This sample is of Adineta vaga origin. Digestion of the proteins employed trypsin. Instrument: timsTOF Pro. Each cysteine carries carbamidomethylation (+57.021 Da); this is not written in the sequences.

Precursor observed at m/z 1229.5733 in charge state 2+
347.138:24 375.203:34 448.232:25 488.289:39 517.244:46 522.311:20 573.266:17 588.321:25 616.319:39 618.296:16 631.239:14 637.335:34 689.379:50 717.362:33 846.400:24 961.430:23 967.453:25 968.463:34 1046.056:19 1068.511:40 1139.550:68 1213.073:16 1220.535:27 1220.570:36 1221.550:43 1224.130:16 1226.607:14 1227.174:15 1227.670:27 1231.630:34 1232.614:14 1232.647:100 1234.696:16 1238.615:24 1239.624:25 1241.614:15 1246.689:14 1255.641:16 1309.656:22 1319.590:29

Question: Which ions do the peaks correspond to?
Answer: 522.311 [y4], 637.335 [y5], 967.453 [y8], 1068.511 [y9], 1139.550 [y10], 1238.615 [y11], 1309.656 [y12], 347.138 [b3], 517.244 [b5], 616.319 [b6], 717.362 [b7], 846.400 [b8], 961.430 [b9], 1220.535 [b12], 1319.590 [b13], 588.321 [a6], 1220.570 [prec-H2O²⁺], 1239.624 [y11 M+1]

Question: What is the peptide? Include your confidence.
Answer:
- VSCLGVTEDGMAVATGSWDSFLR (high, 99%)